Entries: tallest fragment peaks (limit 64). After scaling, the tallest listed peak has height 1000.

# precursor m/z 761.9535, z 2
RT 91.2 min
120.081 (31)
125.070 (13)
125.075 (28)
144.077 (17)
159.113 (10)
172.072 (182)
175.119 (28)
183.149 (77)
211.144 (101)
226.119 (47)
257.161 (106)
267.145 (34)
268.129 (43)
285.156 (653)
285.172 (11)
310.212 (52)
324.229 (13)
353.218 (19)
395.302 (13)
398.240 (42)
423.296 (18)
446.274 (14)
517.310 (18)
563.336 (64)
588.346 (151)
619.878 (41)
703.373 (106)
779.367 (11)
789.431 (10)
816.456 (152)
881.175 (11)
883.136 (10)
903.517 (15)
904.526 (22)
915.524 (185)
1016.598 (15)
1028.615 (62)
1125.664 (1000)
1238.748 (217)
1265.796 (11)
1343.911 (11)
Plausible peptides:
1) NGILPIVLDAATVAR | 99%
Modifications: none
Monoisotopic mass: 1521.8879 Da
Precursor error: +3.0 ppm
Matched intensity: 92%
Bond coverage: 11 of 14
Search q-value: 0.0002
Measured neutral mass: 1521.892 Da
Ion assignments: 144.077 = a2 | 172.072 = b2 | 175.119 = y1 | 183.149 = int LP-28 | 211.144 = int LP | 257.161 = a3 | 267.145 = b3-18 | 268.129 = b3-17 | 285.156 = b3 | 310.212 = int PIV | 324.229 = int ILP | 398.240 = b4 | 423.296 = int LPIV | 446.274 = y4 | 517.310 = y5 | 563.336 = y11(2+) | 588.346 = y6 | 619.878 = y12(2+) | 703.373 = y7 | 816.456 = y8 | 915.524 = y9 | 1028.615 = y10 | 1125.664 = y11 | 1238.748 = y12

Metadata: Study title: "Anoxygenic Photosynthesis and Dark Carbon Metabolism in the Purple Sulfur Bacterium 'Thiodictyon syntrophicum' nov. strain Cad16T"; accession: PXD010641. The sample analysed here came from Candidatus Thiodictyon syntrophicum str. Cad16. Purple sulfur bacterium str. Cad16T cultures were incubated in dialysis bags in the Lake Cadagno chemocline for three months. Samples were taken during day (light) and night (dark) to compare the proteome by label-free quantitative proteomics. Cell pellets lysed in sodium deoxycholate, sonicated, digested with iST kit; nanoLC C18 column, Q Exactive DDA, label-free quantification with MaxQuant. Sample details: strain: Cad16T; genome: GCA_002813775.1; material: cells from in situ dialysis bag culture; medium: autotrophic Pfennig's medium II; setting: Lake Cadagno chemocline, in situ. enzyme=trypsin. Measured on Q Exactive (HCD).